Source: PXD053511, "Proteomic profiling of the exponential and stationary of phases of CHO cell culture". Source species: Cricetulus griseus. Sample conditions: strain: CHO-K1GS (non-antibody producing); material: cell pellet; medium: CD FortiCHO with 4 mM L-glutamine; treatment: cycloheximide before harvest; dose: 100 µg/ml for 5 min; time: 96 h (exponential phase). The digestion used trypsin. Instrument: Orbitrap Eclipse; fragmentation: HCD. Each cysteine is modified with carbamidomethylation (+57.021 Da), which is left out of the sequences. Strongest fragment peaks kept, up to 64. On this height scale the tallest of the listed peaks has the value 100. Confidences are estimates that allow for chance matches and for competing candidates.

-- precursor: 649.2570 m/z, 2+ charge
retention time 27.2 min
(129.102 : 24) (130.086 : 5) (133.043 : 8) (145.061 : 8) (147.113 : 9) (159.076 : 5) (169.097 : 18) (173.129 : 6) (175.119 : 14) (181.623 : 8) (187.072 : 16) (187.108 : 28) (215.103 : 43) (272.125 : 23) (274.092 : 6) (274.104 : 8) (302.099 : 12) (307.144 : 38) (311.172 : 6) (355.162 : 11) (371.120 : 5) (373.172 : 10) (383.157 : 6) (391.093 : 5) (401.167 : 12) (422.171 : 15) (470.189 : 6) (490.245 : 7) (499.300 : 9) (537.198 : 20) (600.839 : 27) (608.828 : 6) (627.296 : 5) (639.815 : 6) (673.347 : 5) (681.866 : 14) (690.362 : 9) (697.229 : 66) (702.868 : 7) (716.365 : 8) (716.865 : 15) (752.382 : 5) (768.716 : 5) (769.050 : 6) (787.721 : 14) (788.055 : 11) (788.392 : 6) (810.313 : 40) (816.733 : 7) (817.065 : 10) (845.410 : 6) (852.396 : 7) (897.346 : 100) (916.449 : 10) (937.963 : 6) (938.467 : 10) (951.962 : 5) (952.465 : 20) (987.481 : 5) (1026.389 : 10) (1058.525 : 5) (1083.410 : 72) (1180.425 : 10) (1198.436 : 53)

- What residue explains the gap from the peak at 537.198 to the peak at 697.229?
  Between the peaks lies a gap of 160.031, matching cysteine (C) with carbamidomethylation, for which the residue mass is 160.031.

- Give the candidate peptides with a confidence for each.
  VDGESLCDDCK
Estimated probability: 0.99

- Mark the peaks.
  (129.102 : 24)[y1-H2O] (130.086 : 5)[y1-NH3] (133.043 : 8)[C(cam) immonium] (145.061 : 8)[n/a] (147.113 : 9)[y1] (159.076 : 5)[int(GE-CO)] (169.097 : 18)[n/a] (173.129 : 6)[n/a] (175.119 : 14)[n/a] (181.623 : 8)[n/a] (187.072 : 16)[int(GE)] (187.108 : 28)[a2] (215.103 : 43)[b2] (272.125 : 23)[b3] (274.092 : 6)[n/a] (274.104 : 8)[int(GES)] (302.099 : 12)[int(DGE)] (307.144 : 38)[y2] (311.172 : 6)[n/a] (355.162 : 11)[n/a] (371.120 : 5)[n/a] (373.172 : 10)[a4] (383.157 : 6)[b4-H2O] (391.093 : 5)[int(CDD)] (401.167 : 12)[b4] (422.171 : 15)[y3] (470.189 : 6)[b5-H2O] (490.245 : 7)[n/a] (499.300 : 9)[n/a] (537.198 : 20)[y4] (600.839 : 27)[n/a] (608.828 : 6)[n/a] (627.296 : 5)[n/a] (639.815 : 6)[n/a] (673.347 : 5)[n/a] (681.866 : 14)[n/a] (690.362 : 9)[n/a] (697.229 : 66)[y5] (702.868 : 7)[n/a] (716.365 : 8)[n/a] (716.865 : 15)[n/a] (752.382 : 5)[n/a] (768.716 : 5)[n/a] (769.050 : 6)[n/a] (787.721 : 14)[n/a] (788.055 : 11)[n/a] (788.392 : 6)[n/a] (810.313 : 40)[y6] (816.733 : 7)[n/a] (817.065 : 10)[n/a] (845.410 : 6)[n/a] (852.396 : 7)[n/a] (897.346 : 100)[y7] (916.449 : 10)[n/a] (937.963 : 6)[n/a] (938.467 : 10)[n/a] (951.962 : 5)[n/a] (952.465 : 20)[n/a] (987.481 : 5)[n/a] (1026.389 : 10)[y8] (1058.525 : 5)[n/a] (1083.410 : 72)[y9] (1180.425 : 10)[y10-H2O] (1198.436 : 53)[y10]

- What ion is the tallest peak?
  Peak m/z 897.346 -> y7: the last 7 residues (SLCDDCK), charge 1+.